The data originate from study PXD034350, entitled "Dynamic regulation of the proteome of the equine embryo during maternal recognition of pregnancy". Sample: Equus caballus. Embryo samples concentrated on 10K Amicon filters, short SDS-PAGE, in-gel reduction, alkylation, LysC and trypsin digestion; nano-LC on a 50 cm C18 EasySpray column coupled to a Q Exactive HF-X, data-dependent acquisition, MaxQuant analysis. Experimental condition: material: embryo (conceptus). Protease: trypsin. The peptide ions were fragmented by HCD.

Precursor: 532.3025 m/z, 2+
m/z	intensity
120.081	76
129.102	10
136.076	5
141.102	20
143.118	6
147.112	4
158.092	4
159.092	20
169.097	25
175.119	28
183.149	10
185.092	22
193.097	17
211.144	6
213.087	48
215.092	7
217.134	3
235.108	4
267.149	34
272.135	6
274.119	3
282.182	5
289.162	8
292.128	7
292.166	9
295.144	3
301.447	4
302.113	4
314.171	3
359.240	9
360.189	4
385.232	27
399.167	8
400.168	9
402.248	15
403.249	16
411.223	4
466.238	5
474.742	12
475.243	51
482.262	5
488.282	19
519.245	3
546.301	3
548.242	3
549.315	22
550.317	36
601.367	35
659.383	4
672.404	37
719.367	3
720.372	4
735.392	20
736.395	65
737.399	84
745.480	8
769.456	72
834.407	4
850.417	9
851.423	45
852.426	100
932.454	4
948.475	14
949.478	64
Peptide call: FFPAIEALR
Confidence in the match: 99%
Modified residues: none
Share of listed intensity explained: 30%
Bond coverage: 6 of 8
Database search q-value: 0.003
Protein: Dihydrodiol dehydrogenase (DHDH, F7C081)
Residues: 113-121
Organism: Equus caballus
Measured neutral mass: 1062.590 Da
Residues whose order the peaks leave open: A7-L8
Ions assigned: 120.081: F immonium, 158.092: y1-NH3, 175.119: y1, 267.149: a2, 282.182: int PAI, 295.144: b2, 314.171: int AIE, 359.240: y3, 385.232: y7++, 411.223: int PAIE, 482.262: int PAIEA, 488.282: y4, 601.367: y5, 672.404: y6, 769.456: y7